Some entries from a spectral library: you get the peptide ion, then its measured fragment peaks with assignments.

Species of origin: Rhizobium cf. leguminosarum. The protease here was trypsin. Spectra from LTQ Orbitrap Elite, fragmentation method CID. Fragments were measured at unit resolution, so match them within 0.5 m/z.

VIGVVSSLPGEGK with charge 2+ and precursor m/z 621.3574
227.8   9
270.9   12
299.0   18
299.9   9
341.1   8 "a4"
355.0   8
369.1   12 "b4"
429.1   10
429.6   8
434.0   11
438.0   39
458.1   8
468.2   13 "b5"
472.1   41
487.2   30 "y5"
488.5   8
490.6   8
491.0   8
493.6   20
494.1   11
536.1   9
555.2   9 "b6"
555.5   7
564.2   10
576.0   10
583.7   8
584.1   9
585.6   7
593.2   8
600.2   11 "y6"
602.2   11
603.2   33
604.0   13
609.1   21
611.7   43
612.2   41 "precursor-H2O++"
687.2   14 "y7"
737.4   10 "b8-H2O"
744.5   7
755.4   12 "b8"
757.3   27 "y8-NH3"
762.2   12
774.2   38 "y8"
817.3   22
818.2   9
857.2   12
873.4   53 "y9"
875.2   23
888.3   8
925.3   25
926.3   15
940.2   8
941.3   16
943.4   100
944.3   13
980.4   7
986.3   15
987.3   10
1000.5   8
1029.4   32 "y11"
1038.4   8 "b11"
1071.5   14
1166.5   8
1167.5   8
Reliability: firm

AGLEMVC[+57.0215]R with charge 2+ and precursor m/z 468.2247
174.8   10 "y1"
196.9   4
214.8   4
241.9   23 "b3"
242.9   16
243.9   3
258.0   2
308.0   2
331.6   4
331.9   2
335.0   40 "y2"
335.9   5
343.0   9
347.4   2
353.0   7 "b4-H2O"
361.1   3
371.0   34 "b4"
372.1   7 "b4 isotope"
374.0   6
395.1   6
395.5   2
400.0   2
404.0   63 "y6++"
404.5   28
423.5   2
423.9   2
426.0   7
431.1   2
432.5   13 "y7++"
433.1   4
434.1   68 "y3"
435.1   10 "y3 isotope"
437.3   2
458.6   3
459.1   19 "precursor-H2O++"
459.5   20
474.1   2 "a5"
484.1   6 "b5-H2O"
502.0   25 "b5"
503.0   5 "b5 isotope"
529.1   4
565.2   100 "y4"
566.1   20 "y4 isotope"
573.2   6 "a6"
583.0   3
587.7   7
588.0   5
588.7   3
601.2   23 "b6"
602.1   5 "b6 isotope"
620.0   2
644.4   3
662.1   3
676.2   2 "y5-H2O"
694.2   91 "y5"
695.1   26 "y5 isotope"
750.2   3
751.1   2
761.2   10 "b7"
762.2   5 "b7 isotope"
807.2   4 "y6"
808.3   2 "y6 isotope"
864.3   4 "y7"
865.3   2 "y7 isotope"
Reliability: firm

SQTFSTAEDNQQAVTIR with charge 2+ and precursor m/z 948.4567
389.0   87 "y3"
390.0   10 "y3 isotope"
488.1   25 "y4"
532.9   9
559.1   31 "y5"
669.3   10 "y6-H2O"
670.1   10
687.2   38 "y6"
688.1   16 "y6 isotope"
790.7   18 "y14++"
815.4   14 "y7"
816.2   14
840.7   23 "y15++"
852.2   10 "b8"
913.3   15
921.7   11
922.1   11
922.7   14
929.3   24 "y8"
930.3   31
930.8   71
931.3   27
931.8   12
967.1   12 "b9"
1044.4   68 "y9"
1045.3   29 "y9 isotope"
1046.4   10
1082.2   14
1173.4   68 "y10"
1174.4   45 "y10 isotope"
1175.2   13
1192.1   10
1209.3   11 "b11"
1210.3   10 "b11 isotope"
1227.4   10 "y11-NH3"
1244.5   44 "y11"
1245.5   37 "y11 isotope"
1338.2   11
1345.6   41 "y12"
1346.5   21 "y12 isotope"
1347.6   10
1391.3   13 "b13-NH3"
1392.3   13 "b13-NH3 isotope"
1396.4   9
1409.4   18
1432.6   35 "y13"
1433.5   27 "y13 isotope"
1471.3   12
1472.4   13
1473.4   12
1489.5   24 "b14-H2O"
1490.1   16
1490.5   35 "b14-NH3"
1507.5   91 "b14"
1508.5   100 "b14 isotope"
1509.4   37
1579.5   20 "y14"
1608.5   19 "b15"
1609.5   16 "b15 isotope"
1704.6   13 "b16-NH3"
1705.6   10 "b16-NH3 isotope"
1721.5   30 "b16"
1722.5   37 "b16 isotope"
1723.4   23
Reliability: firm

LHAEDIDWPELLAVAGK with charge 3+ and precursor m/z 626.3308
226.9   4
275.0   6 "y3"
276.0   3
283.9   4
374.2   7 "y4"
445.2   18 "y5"
446.2   4 "y5 isotope"
449.2   100 "y9++"
449.7   54
476.7   8
477.0   6
481.7   8 "b8-H2O++"
482.2   3
490.6   22 "b8++"
491.0   10
525.3   3
539.2   6 "b9++"
539.5   6
542.3   19 "y10++"
542.7   11
543.2   3
558.3   12 "y6"
559.2   5 "y6 isotope"
594.8   2
603.7   9 "b10++"
604.3   5
614.5   7
646.2   2
651.6   2
660.4   13 "b11++"
671.4   8 "y7"
672.4   6
679.2   7 "b6"
680.3   2 "b6 isotope"
695.7   3
702.8   2
708.7   2
716.9   7
717.2   12 "b12++"
717.9   6
752.4   14 "b13++"
752.8   7
753.3   8
794.3   22 "b7"
795.4   7 "b7 isotope"
796.2   2
800.4   10 "y8"
801.1   3
801.8   9
802.3   12 "b14++"
802.9   6
823.4   3
823.9   2
837.5   14 "b15++"
837.8   10
838.3   8
866.2   4
867.2   2
897.5   35 "y9"
898.5   15 "y9 isotope"
899.5   3
980.4   51 "b8"
981.4   20 "b8 isotope"
982.5   7
Reliability: firm

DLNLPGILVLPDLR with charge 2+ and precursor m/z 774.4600
288.1   8 "y2"
343.0   21 "b3"
428.1   8 "a4"
456.1   16 "b4"
500.2   36 "y4"
501.1   4 "y4 isotope"
501.7   4
546.7   7
547.2   4
603.3   7 "y11++"
613.3   30 "y5"
614.3   6 "y5 isotope"
651.1   2
660.3   3
661.2   2
697.1   3
706.3   9 "b7-NH3"
707.3   3 "b7-NH3 isotope"
712.4   15 "y6"
722.7   3
723.4   11 "b7"
724.4   2 "b7 isotope"
731.8   2
745.2   3
756.3   5
757.1   3
760.3   3
765.4   5 "precursor-H2O++"
819.4   7 "b8-NH3"
825.5   29 "y7"
826.4   9 "y7 isotope"
836.4   7 "b8"
854.9   3
855.4   3
860.2   6
893.9   11
899.2   3
918.5   11 "b9-NH3"
919.5   3 "b9-NH3 isotope"
927.0   4
930.5   7
935.5   15 "b9"
936.5   4 "b9 isotope"
938.8   4
942.0   3
942.9   4
975.4   3
975.8   5
976.2   3
995.6   5 "y9"
1000.1   2
1019.4   3
1023.9   3
1031.6   8 "b10-NH3"
1032.5   4 "b10-NH3 isotope"
1048.6   33 "b10"
1049.6   9 "b10 isotope"
1055.0   16
1055.4   19
1055.9   8
1056.6   3
1092.6   100 "y10"
1093.6   34 "y10 isotope"
1205.7   3 "y11"
Reliability: firm